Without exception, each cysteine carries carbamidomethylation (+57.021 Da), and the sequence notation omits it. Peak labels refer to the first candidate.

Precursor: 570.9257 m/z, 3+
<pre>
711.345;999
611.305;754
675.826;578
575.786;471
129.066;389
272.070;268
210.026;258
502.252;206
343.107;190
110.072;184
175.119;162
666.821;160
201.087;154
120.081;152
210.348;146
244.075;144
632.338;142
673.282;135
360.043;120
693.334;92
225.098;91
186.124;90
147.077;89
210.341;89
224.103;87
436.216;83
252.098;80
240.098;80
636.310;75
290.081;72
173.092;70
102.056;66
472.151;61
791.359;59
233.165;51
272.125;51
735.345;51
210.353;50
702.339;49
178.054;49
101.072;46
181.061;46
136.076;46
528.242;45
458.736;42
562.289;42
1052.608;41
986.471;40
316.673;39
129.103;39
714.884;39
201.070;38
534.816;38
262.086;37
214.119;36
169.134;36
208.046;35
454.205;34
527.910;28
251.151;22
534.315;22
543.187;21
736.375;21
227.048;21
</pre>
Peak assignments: 175.119 y(1) +R | 458.736 y(7)^2 | 502.252 y(8)^2 +S | 575.786 y(9)^2 +F | 611.305 y(10)^2 +A | 675.826 y(11)^2 +E | 711.345 y(12)^2 +A | 791.359 y(13)^2 +C | 527.910 y(13)^3 | 290.081 b(2) +EC | 736.375 y(6)-NH3 | 986.471 y(8)-NH3 | 666.821 y(11)-H2O^2 | 702.339 y(12)-H2O^2 | 272.070 b(2)-H2O | 343.107 b(3)-H2O | 472.151 b(4)-H2O | 543.187 b(5)-H2O | 102.056 a(1) | 262.086 a(2) | 173.092 internal AE-CO | 201.087 internal AE | 272.125 internal AEA | 120.081 imm(F) | 136.076 imm(Y) | 528.242 y(13)^3 13C
ID: ECAEAFSYSSTFRR, probability 99%
Elemental formula: C73H107N21O25S
Theoretical neutral mass: 1709.7468 Da
Precursor mass error: +5.0 ppm
Intensity explained: 60%
Cleavages seen: 8 of 13
Taxon: Homo sapiens
Measured neutral mass: 1709.755 Da
Residues the ladder does not order: Y8-R13

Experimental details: Organism of origin: Homo sapiens. Experimental condition: strain: U2OS; material: cells; method: Q Exactive HF; fraction: F4. Protease: trypsin. Tandem mass spectra were obtained by HCD.